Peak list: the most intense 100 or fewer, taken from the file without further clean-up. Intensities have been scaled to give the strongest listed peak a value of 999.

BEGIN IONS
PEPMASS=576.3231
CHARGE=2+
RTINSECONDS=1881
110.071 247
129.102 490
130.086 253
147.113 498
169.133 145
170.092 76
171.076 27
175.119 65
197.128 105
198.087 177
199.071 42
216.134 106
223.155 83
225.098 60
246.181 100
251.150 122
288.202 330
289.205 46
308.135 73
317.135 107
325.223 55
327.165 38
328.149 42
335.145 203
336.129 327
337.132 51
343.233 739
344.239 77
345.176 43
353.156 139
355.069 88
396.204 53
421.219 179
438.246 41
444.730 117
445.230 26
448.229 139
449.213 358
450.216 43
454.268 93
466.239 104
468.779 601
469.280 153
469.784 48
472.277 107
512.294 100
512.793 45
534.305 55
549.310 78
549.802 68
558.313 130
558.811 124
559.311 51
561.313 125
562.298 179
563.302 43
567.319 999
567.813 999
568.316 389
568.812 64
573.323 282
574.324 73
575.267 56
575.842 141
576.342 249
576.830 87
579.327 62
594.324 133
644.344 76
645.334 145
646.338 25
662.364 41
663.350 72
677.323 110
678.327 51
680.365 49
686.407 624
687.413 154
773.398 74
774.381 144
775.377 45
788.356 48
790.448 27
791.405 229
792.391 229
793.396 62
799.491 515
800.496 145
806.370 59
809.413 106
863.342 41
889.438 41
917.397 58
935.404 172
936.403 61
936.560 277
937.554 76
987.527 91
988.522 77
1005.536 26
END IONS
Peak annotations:
mz,ion
110.071,immonium H
129.102,y1-H2O+
130.086,y1-NH3+
147.113,y1+
169.133,int. PV-CO
197.128,int. PV
198.087,b2-H2O+
199.071,b2-NH3+
223.155,int. HL-CO
225.098,int. SH
246.181,y2+
251.150,int. HL
325.223,y3-H2O+
328.149,int. TEP
335.145,b3-H2O+
336.129,b3-NH3+
337.132,b3-NH3+ M+1
343.233,y3+
344.239,y3+ M+1
353.156,b3+
396.204,b7-H2O++
438.246,a4+
444.730,b8-H2O++
445.230,b8-H2O++ M+1
448.229,b4-H2O+
449.213,b4-NH3+
450.216,b4-NH3+ M+1
454.268,y4-H2O+
466.239,b4+
468.779,y8++
469.280,y8++ M+1
469.784,y8++ M+2
472.277,y4+
512.294,y9++
512.793,y9++ M+1
561.313,b5-H2O+
562.298,b5-NH3+
563.302,b5-NH3+ M+1
567.319,prec-H2O++
567.813,prec-NH3++
568.316,prec-NH3++ M+1
568.812,prec-NH3++ M+2
573.323,y5+
574.324,y5+ M+1
579.327,b5+
662.364,b6-H2O+
663.350,b6-NH3+
680.365,b6+
686.407,y6+
687.413,y6+ M+1
791.405,b7-H2O+
792.391,b7-NH3+
793.396,b7-NH3+ M+1
799.491,y7+
800.496,y7+ M+1
809.413,b7+
889.438,b8-NH3+
987.527,b9-H2O+
988.522,b9-H2O+ M+1
1005.536,b9+
Best match: QSHLLTEPVK
ID confidence: 99%
Modifications: none
Chemical formula: C51H86N14O16
Error: -2.6 ppm
Bond coverage: 9 of 9
From protein: Tripartite motif-containing protein 16 (TRIM16, O95361)
Position in protein: 115-124
Organism: Homo sapiens
Observed mass: 1150.632 Da

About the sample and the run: The sample was prepared from Homo sapiens. Fragmentation was carried out by HCD.